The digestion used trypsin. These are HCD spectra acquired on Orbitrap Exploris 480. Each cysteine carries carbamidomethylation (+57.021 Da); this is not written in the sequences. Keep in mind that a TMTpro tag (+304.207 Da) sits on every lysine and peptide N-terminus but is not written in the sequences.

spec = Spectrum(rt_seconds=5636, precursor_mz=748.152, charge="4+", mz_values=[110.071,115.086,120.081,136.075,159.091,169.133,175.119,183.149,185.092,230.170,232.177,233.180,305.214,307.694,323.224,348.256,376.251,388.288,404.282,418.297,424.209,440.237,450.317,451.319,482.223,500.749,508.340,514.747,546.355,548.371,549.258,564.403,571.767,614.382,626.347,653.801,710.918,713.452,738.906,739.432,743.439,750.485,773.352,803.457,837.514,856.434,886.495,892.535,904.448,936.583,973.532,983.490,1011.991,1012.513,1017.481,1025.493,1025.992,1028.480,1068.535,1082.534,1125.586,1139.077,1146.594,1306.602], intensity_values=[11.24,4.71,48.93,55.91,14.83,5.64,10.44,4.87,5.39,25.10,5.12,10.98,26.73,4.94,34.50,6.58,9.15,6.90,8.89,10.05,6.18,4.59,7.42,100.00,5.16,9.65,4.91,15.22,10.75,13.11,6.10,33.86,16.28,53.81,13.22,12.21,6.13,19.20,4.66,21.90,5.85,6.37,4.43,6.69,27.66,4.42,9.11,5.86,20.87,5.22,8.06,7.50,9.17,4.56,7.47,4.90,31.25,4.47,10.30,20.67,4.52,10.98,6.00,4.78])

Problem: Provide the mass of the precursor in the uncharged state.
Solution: Take the m/z, subtract 1.00728, multiply what remains by 4, and you get 2988.579 Da.

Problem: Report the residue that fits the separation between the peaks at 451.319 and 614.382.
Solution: Observed 163.063, residue mass 163.063, matched to tyrosine (Y).

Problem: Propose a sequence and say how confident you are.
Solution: AYSLFSYNTQGRDNELLVYK
Probability: 99%
Next best: none in contention

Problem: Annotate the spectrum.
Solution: 120.081 is immonium F, 136.075 is immonium Y, 305.214 is whole tag, 307.694 is y2++, 348.256 is a1+, 376.251 is b1+, 451.319 is y1+, 614.382 is y2+, 626.347 is b3+, 713.452 is y3+, 739.432 is b4+, 886.495 is b5+, 904.448 is b13++, 973.532 is b6+, 1017.481 is b15-NH3++, 1025.992 is b15++, 1082.534 is b16++, 1139.077 is b17++